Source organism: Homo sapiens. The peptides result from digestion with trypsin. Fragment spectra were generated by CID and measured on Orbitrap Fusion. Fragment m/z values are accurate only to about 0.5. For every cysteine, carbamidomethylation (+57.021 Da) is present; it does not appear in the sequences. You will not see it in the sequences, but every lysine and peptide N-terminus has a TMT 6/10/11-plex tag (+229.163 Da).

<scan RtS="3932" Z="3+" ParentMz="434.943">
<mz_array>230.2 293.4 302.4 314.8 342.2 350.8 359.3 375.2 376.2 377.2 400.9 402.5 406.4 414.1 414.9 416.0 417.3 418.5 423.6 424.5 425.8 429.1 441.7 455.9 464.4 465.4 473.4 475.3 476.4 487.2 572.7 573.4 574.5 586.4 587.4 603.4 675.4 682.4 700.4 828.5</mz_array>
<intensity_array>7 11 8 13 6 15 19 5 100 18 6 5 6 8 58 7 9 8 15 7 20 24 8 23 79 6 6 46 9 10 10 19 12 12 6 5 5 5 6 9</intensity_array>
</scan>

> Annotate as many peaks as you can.
mz,ion
376.2,y1
464.4,b6^2
414.9,b5^2
475.3,y2
429.1,parent-18^3
359.3,y1-17
377.2,y1 13C
314.8,b3^2
586.4,y3-18
476.4,y2 13C
828.5,b5
675.4,y4
682.4,b4-17

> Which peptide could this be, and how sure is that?
RLEAEVK (very strong, 99%)

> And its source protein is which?
Centromere protein F (CENPF, P49454), residues 180 to 186.